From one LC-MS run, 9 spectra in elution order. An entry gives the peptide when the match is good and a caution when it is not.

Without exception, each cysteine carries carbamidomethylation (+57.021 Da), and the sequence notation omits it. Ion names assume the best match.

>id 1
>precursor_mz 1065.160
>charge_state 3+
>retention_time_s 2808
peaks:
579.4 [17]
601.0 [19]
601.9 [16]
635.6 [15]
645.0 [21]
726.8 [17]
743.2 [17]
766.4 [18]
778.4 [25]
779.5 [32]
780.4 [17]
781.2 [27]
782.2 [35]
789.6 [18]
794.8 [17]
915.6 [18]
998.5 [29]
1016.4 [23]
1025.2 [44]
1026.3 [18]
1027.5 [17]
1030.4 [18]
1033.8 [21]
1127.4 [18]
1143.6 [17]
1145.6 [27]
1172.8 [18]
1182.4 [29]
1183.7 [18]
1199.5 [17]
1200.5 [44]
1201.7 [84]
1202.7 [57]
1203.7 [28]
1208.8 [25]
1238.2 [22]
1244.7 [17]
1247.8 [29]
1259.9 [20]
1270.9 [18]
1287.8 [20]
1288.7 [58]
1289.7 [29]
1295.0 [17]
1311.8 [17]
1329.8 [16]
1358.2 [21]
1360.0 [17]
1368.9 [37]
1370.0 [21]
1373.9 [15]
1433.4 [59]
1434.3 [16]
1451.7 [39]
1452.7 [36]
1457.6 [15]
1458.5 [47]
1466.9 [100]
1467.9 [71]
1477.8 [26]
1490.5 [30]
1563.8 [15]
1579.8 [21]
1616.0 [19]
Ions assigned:
579.4: y5
779.5: y7
1201.7: y11
1288.7: y12
645.0: y12(2+)
1451.7: y13
1579.8: y14
1025.2: y18(2+)
1311.8: y23(2+)
1368.9: y24(2+)
1433.4: y25(2+)
1145.6: b10
1466.9: b26(2+)
1183.7: y11-H2O
780.4: y7 iso1
1202.7: y11 iso1
1289.7: y12 iso1
1452.7: y13 iso1
Peptide call: SKLENENQSDNNQIQYSPSTHSLTTN[+0.9840]SR
Certainty: 0.40
Lower-ranked matches: SKLENENQSDNN[+0.9840]QIQYSPSTHSLTTNSR 0.05
Positional isomers that this scan does not fully resolve.

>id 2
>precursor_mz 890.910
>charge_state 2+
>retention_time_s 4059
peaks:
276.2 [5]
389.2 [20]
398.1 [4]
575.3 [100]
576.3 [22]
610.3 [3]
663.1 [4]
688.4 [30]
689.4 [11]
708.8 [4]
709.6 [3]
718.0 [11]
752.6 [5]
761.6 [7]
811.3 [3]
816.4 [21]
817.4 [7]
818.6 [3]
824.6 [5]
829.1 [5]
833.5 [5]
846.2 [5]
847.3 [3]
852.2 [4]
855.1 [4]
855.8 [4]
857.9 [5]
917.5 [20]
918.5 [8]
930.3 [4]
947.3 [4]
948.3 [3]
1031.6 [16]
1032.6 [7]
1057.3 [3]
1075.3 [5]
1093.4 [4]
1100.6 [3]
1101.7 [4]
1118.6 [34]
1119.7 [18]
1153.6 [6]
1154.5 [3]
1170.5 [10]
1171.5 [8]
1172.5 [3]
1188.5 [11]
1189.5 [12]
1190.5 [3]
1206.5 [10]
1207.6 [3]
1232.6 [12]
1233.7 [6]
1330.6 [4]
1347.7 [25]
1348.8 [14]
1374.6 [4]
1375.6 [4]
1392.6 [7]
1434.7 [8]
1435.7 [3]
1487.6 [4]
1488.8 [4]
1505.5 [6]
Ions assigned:
276.2: y2
389.2: y3
575.3: y4
688.4: y5
816.4: y6
917.5: y7
1031.6: y8
1118.6: y9
1347.7: y11
1434.7: y12
718.0: y12(2+)
833.5: y15(2+)
663.1: b7
1093.4: b11
1206.5: b12
1392.6: b13
1505.5: b14
1100.6: y9-H2O
1330.6: y11-NH3
846.2: b9-H2O
947.3: b10-H2O
1075.3: b11-H2O
1188.5: b12-H2O
1189.5: b12-NH3
1374.6: b13-H2O
1375.6: b13-NH3
1487.6: b14-H2O
1488.8: b14-NH3
576.3: y4 iso1
689.4: y5 iso1
817.4: y6 iso1
918.5: y7 iso1
1032.6: y8 iso1
1119.7: y9 iso1
1190.5: b12-NH3 iso1
1207.6: b12 iso1
1348.8: y11 iso1
1435.7: y12 iso1
Peptide call: N[+0.9840]GSSSNN[+0.9840]SNTQIWITR
Certainty: 0.65
Lower-ranked matches: N[+0.9840]GSSSN[+0.9840]NSNTQIWITR 0.30
Positional isomers that this scan does not fully resolve.

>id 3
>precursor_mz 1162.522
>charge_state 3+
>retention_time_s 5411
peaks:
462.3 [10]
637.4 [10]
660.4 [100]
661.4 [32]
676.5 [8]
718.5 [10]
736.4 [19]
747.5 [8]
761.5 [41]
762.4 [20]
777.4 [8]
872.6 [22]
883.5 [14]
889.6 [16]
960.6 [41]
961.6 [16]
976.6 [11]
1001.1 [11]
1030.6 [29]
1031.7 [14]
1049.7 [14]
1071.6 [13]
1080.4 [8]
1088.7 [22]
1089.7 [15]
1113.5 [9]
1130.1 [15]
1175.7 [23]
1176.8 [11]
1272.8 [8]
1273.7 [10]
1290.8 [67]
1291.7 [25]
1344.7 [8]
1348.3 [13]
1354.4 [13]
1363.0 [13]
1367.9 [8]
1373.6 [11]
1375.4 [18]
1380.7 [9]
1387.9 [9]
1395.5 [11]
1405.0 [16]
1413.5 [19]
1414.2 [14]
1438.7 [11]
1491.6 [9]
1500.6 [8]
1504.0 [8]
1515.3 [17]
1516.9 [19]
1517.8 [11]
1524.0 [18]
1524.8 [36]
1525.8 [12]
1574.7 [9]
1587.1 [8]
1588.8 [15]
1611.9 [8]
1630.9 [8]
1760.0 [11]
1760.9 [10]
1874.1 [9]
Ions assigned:
462.3: y3
660.4: y5
761.5: y6
889.6: y7
960.6: y8
1088.7: y9
1175.7: y10
1290.8: y11
1524.8: y13
1611.9: y14
1049.7: y18(2+)
1375.4: y23(2+)
1524.0: y26(2+)
1113.5: y28(3+)
637.4: b5
736.4: b6
883.5: b7
1030.6: b8
1387.9: b11
1516.9: b12
1630.9: b13
1760.0: b14
1874.1: b15
1363.0: b23(2+)
1413.5: b24(2+)
872.6: y7-NH3
1071.6: y9-NH3
1272.8: y11-H2O
1273.7: y11-NH3
718.5: b6-H2O
661.4: y5 iso1
762.4: y6 iso1
961.6: y8 iso1
1031.7: b8 iso1
1089.7: y9 iso1
1176.8: y10 iso1
1291.7: y11 iso1
1517.8: b12 iso1
1525.8: y13 iso1
1760.9: b14 iso1
Peptide call: FYKPTVFFGNWENENSSM[+15.9949]N[+0.9840]SQAQTPTWEK picked at isotope +1
Certainty: 0.55
Lower-ranked matches: FYKPTVFFGNWENEN[+0.9840]SSM[+15.9949]N[+0.9840]SQAQTPTWEK 0.10; FYKPTVFFGNWENENSSM[+15.9949]NSQ[+0.9840]AQTPTWEK picked at isotope +1 0.05; FYKPTVFFGNWEN[+0.9840]ENSSM[+15.9949]N[+0.9840]SQAQTPTWEK 0.05

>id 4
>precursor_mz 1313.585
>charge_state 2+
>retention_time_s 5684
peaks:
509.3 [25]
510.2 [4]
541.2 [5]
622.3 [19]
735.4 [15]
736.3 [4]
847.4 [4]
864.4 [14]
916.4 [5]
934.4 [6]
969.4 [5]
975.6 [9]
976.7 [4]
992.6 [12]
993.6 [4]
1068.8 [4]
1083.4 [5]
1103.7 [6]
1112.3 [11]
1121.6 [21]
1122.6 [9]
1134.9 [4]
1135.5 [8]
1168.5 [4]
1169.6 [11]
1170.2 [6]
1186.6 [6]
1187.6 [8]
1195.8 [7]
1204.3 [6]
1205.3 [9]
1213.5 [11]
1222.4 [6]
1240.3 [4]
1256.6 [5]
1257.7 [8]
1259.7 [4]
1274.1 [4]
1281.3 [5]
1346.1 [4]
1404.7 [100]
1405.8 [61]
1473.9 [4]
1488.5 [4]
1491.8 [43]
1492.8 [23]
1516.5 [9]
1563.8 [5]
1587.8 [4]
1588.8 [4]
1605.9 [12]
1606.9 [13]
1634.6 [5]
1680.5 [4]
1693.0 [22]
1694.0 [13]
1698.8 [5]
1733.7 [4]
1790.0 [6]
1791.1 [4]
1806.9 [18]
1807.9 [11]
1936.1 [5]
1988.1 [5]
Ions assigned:
509.3: y4
622.3: y5
735.4: y6
864.4: y7
992.6: y8
1121.6: y9
1404.7: y11
1491.8: y12
1605.9: y13
1807.9: y15
1936.1: y16
1112.3: y20(2+)
1169.6: y21(2+)
1213.5: y22(2+)
1256.6: y23(2+)
934.4: b10
1135.5: b12
1222.4: b13
1634.6: b16
975.6: y8-NH3
1587.8: y13-H2O
916.4: b10-H2O
1488.5: b15-NH3
510.2: y4 iso1
736.3: y6 iso1
976.7: y8-NH3 iso1
993.6: y8 iso1
1122.6: y9 iso1
1405.8: y11 iso1
1492.8: y12 iso1
1606.9: y13 iso1
Peptide call: NSSNSGGSQN[+0.9840]SNSPWEQEIISQFK
Certainty: 0.50
Lower-ranked matches: NSSNSGGSQ[+0.9840]NSNSPWEQEIISQFK 0.20; NSSN[+0.9840]SGGSQNSNSPWEQEIISQFK 0.15; NSSNSGGSQNSN[+0.9840]SPWEQEIISQFK 0.10
Positional isomers that this scan does not fully resolve.

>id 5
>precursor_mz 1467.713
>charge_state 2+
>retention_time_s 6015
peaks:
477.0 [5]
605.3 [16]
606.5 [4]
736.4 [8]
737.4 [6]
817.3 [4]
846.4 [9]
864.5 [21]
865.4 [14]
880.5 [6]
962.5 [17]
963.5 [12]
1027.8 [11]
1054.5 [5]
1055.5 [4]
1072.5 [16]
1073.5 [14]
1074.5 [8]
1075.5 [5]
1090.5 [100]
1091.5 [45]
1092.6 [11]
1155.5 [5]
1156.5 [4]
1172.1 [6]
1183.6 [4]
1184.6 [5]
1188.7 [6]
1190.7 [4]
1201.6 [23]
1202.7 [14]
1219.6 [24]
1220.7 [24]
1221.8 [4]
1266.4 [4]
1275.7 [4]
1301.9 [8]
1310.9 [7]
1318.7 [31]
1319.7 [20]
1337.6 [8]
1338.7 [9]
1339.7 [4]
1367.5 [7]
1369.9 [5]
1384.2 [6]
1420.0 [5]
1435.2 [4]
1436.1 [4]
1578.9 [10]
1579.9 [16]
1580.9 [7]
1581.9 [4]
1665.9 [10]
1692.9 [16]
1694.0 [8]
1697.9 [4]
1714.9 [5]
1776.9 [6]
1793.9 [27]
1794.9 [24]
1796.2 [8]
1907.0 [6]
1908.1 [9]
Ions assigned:
605.3: y6
864.5: y9
1090.5: y11
1219.6: y12
1318.7: y13
1578.9: y15
1692.9: y16
1793.9: y17
1907.0: y18
1027.8: y19(2+)
1172.1: y22(2+)
1310.9: y24(2+)
880.5: b8
1714.9: b15
846.4: y9-H2O
1072.5: y11-H2O
1201.6: y12-H2O
1776.9: y17-NH3
1337.6: b12-H2O
1338.7: b12-NH3
1697.9: b15-NH3
865.4: y9 iso1
1073.5: y11-H2O iso1
1091.5: y11 iso1
1202.7: y12-H2O iso1
1319.7: y13 iso1
1339.7: b12-NH3 iso1
1694.0: y16 iso1
1794.9: y17 iso1
1908.1: y18 iso1
Peptide call: VTLYNSSDFITNLFVEPEGSDRGSGTK picked at isotope +1
Certainty: 0.98
Lower-ranked matches: none

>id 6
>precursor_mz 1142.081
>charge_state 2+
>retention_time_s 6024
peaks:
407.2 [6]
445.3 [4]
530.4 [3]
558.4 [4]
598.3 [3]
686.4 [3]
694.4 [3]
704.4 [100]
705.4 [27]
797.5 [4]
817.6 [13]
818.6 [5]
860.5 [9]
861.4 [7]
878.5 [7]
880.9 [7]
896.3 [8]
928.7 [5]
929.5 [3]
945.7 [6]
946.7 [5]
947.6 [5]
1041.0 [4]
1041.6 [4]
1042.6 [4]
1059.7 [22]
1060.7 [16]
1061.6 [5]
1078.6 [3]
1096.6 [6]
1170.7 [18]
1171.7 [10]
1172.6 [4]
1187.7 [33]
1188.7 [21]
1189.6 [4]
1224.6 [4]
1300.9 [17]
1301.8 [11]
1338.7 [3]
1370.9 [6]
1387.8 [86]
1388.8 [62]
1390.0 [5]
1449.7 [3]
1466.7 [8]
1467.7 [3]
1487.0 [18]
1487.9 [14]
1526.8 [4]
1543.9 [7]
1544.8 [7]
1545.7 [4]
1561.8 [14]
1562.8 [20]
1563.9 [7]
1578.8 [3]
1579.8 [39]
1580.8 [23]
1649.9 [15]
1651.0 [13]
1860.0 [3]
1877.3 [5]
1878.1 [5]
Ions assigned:
407.2: y3
704.4: y6
817.6: y7
945.7: y8
1059.7: y9
1187.7: y10
1300.9: y11
1387.8: y12
694.4: y12(2+)
1487.0: y13
1649.9: y14
1041.0: y18(2+)
797.5: b7
896.3: b8
1096.6: b10
1224.6: b11
1338.7: b12
1466.7: b13
1579.8: b14
686.4: y6-H2O
928.7: y8-NH3
1041.6: y9-H2O
1170.7: y10-NH3
1370.9: y12-NH3
878.5: b8-H2O
1078.6: b10-H2O
1449.7: b13-NH3
1561.8: b14-H2O
1562.8: b14-NH3
1860.0: b17-NH3
705.4: y6 iso1
818.6: y7 iso1
929.5: y8-NH3 iso1
946.7: y8 iso1
1060.7: y9 iso1
1171.7: y10-NH3 iso1
1188.7: y10 iso1
1301.8: y11 iso1
1388.8: y12 iso1
1467.7: b13 iso1
1487.9: y13 iso1
1563.9: b14-NH3 iso1
1580.8: b14 iso1
1651.0: y14 iso1
Peptide call: DSSTN[+0.9840]QYVSIQNQIPSLFLK
Certainty: 0.70
Lower-ranked matches: DSSTNQ[+0.9840]YVSIQNQIPSLFLK 0.25
Positional isomers that this scan does not fully resolve.

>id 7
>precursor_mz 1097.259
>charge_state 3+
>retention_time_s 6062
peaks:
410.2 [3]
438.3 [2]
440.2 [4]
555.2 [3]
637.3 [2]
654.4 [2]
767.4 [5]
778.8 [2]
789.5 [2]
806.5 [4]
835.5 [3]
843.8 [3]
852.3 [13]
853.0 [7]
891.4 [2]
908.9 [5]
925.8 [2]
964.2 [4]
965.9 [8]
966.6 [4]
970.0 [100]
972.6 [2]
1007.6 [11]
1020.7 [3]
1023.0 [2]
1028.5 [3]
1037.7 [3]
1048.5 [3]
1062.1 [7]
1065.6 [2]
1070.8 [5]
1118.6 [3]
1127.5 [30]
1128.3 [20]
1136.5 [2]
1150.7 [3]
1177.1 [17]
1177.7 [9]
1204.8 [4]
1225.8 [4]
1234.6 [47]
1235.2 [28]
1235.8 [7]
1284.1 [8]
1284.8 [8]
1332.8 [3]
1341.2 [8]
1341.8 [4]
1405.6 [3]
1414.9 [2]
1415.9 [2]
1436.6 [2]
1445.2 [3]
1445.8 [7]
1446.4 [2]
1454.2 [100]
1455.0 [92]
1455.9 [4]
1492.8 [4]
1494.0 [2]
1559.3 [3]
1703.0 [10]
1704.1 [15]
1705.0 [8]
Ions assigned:
835.5: y9
972.6: y10
1436.6: y14
1704.1: y17
852.3: y17(2+)
908.9: y18(2+)
965.9: y19(2+)
1127.5: y22(2+)
1177.1: y23(2+)
1234.6: y24(2+)
1341.2: y26(2+)
1405.6: y27(2+)
1454.2: y28(2+)
970.0: y28(3+)
1007.6: y29(3+)
806.5: b8-NH3
1341.8: b13-H2O
1150.7: b22-H2O(2+)
1705.0: y17 iso1
Peptide call: GNVIPENVNVLPINIPIGTQ[+0.9840]FSHAAGIAYAAK
Certainty: 0.60
Lower-ranked matches: GNVIPENVN[+0.9840]VLPINIPIGTQFSHAAGIAYAAK 0.10; GNVIPENVNVLPIN[+0.9840]IPIGTQFSHAAGIAYAAK 0.05
Positional isomers that this scan does not fully resolve.

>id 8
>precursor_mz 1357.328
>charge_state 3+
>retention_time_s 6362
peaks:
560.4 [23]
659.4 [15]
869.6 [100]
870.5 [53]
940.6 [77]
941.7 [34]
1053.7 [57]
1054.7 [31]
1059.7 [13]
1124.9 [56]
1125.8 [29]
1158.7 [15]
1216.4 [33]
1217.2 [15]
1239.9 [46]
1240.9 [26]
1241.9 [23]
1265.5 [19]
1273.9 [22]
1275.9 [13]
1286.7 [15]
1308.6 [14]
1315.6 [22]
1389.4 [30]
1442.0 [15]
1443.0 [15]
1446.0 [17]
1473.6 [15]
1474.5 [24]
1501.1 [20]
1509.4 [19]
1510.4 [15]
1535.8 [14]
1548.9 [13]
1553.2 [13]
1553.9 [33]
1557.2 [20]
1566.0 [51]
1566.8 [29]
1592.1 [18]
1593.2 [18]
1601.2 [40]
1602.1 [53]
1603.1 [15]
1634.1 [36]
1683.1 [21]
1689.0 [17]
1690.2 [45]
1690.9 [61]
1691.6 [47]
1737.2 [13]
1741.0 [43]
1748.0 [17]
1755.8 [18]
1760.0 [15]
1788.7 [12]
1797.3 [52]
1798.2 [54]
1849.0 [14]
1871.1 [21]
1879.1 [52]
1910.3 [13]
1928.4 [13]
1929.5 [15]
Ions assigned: no ion series assigned
Peptide call: unassigned

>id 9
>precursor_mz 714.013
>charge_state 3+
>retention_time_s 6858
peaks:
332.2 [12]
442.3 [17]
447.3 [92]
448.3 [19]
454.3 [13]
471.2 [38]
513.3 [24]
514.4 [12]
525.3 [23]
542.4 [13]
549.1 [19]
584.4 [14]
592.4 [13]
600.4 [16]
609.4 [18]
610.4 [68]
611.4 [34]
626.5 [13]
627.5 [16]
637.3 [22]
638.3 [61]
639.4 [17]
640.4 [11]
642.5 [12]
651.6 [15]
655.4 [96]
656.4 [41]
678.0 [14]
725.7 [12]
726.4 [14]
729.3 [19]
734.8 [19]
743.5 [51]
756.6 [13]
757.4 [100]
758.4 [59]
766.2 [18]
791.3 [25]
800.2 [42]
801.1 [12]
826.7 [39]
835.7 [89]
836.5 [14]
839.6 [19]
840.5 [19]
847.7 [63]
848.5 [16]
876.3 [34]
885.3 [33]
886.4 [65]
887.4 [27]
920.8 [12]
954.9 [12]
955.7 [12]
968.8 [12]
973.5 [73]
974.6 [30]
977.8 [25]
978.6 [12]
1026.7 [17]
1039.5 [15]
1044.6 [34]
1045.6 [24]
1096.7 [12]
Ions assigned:
332.2: y3
447.3: y4
610.4: y5
757.4: y6
886.4: y7
973.5: y8
1044.6: y9
651.6: y12(2+)
743.5: y14(2+)
800.2: y15(2+)
835.7: y16(2+)
885.3: y17(2+)
920.8: y18(2+)
977.8: y19(2+)
471.2: b5
542.4: b6
655.4: b7
726.4: b8
839.6: b9
513.3: b11(2+)
1096.7: b12
584.4: b13(2+)
766.2: b16(2+)
847.7: b17(2+)
592.4: y5-H2O
454.3: b5-NH3
525.3: b6-NH3
638.3: b7-NH3
448.3: y4 iso1
611.4: y5 iso1
639.4: b7-NH3 iso1
656.4: b7 iso1
758.4: y6 iso1
887.4: y7 iso1
974.6: y8 iso1
1045.6: y9 iso1
Peptide call: GENAVAIAIDAAASEFYN[+0.9840]GQK
Certainty: 0.95
Lower-ranked matches: none

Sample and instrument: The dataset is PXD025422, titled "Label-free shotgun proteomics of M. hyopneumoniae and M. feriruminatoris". The study's record names Mesomycoplasma hyopneumoniae 232 and Mycoplasma feriruminatoris. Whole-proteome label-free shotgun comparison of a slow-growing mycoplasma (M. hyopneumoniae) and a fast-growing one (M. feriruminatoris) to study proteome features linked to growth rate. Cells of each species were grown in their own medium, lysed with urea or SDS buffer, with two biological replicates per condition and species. Sample details: strain: 232; material: cells; medium: Hayflick medium without glucose with 0.5% sodium pyruvate; time: 48 h growth. Cleavage enzyme: trypsin. Instrument = LTQ Orbitrap Velos; fragmentation = CID. Fragments were measured at unit resolution, so match them within 0.5 m/z.